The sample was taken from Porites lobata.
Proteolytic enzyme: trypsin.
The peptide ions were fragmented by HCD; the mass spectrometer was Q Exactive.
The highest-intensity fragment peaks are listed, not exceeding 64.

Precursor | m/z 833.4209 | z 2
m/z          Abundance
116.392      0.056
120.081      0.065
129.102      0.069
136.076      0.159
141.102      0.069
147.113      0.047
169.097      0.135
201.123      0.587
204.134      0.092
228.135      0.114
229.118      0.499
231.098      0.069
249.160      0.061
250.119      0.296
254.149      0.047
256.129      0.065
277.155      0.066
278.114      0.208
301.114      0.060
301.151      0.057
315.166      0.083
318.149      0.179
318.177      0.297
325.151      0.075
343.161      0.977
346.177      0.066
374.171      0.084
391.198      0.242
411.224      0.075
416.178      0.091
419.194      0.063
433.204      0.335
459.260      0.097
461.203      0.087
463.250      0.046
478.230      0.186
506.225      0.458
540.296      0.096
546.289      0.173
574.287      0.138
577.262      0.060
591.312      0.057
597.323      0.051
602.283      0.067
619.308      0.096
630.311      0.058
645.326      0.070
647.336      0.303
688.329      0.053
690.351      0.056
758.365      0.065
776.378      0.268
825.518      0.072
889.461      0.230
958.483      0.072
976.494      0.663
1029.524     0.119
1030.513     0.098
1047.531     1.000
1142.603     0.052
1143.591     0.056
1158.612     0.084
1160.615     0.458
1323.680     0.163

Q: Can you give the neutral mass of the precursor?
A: Applying (m/z − 1.00728) × 2 yields 1664.827 Da.

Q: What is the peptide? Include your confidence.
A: DLNYLASLETLDNGK - 99%

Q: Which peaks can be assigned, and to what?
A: 129.10 [y1-H2O] | 136.08 [imm. Y] | 147.11 [y1] | 201.12 [a2] | 204.13 [y2] | 228.14 [int(LN)] | 229.12 [b2] | 231.10 [int(ET)] | 249.16 [int(YL-CO)] | 250.12 [int(NY-CO)] | 277.16 [int(YL)] | 278.11 [int(NY)] | 301.15 [y3-NH3] | 315.17 [a3] | 318.18 [y3] | 325.15 [b3-H2O] | 343.16 [b3] | 391.20 [int(LNY)] | 416.18 [y4-NH3] | 433.20 [y4] | 478.23 [a4] | 506.23 [b4] | 546.29 [y5] | 591.31 [a5] | 602.28 [b5-NH3] | 619.31 [b5] | 630.31 [y6-NH3] | 647.34 [y6] | 690.35 [b6] | 758.37 [y7-H2O] | 776.38 [y7] | 889.46 [y8] | 958.48 [y9-H2O] | 976.49 [y9] | 1029.52 [y10-H2O] | 1030.51 [y10-NH3] | 1047.53 [y10] | 1142.60 [y11-H2O] | 1143.59 [y11-NH3] | 1160.62 [y11] | 1323.68 [y12]

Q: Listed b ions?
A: b2, b3, b4, b5 and b6.